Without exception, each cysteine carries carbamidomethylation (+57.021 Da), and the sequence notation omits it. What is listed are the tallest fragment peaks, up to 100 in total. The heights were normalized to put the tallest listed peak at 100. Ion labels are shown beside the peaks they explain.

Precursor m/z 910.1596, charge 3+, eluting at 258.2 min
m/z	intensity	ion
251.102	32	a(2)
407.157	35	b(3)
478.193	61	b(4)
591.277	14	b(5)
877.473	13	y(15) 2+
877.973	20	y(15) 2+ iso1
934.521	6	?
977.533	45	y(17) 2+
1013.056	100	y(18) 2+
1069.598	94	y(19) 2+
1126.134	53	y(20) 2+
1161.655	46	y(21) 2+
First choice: DYQALLASIAGRPDFHLIQTVMLR [0.90]
Mods: none; Theoretical neutral mass: 2727.4530 Da; Precursor mass error: +1.4 ppm; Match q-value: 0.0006; From protein: Ribonuclease R (rnr, Q88DE6); Protein positions: 532-555; Taxon: Pseudomonas putida; Neutral mass: 2727.457 Da

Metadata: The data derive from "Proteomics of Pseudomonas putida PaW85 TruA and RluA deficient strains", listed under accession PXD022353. The sample comes from Pseudomonas putida KT2440. Sample conditions: strain: PaW85 (KT2440 isogenic); material: whole cells; genotype: truA deletion; medium: M9 glucose + casamino acids; time: mid-log phase. Proteolysis: trypsin. Acquisition was done on LTQ Orbitrap XL.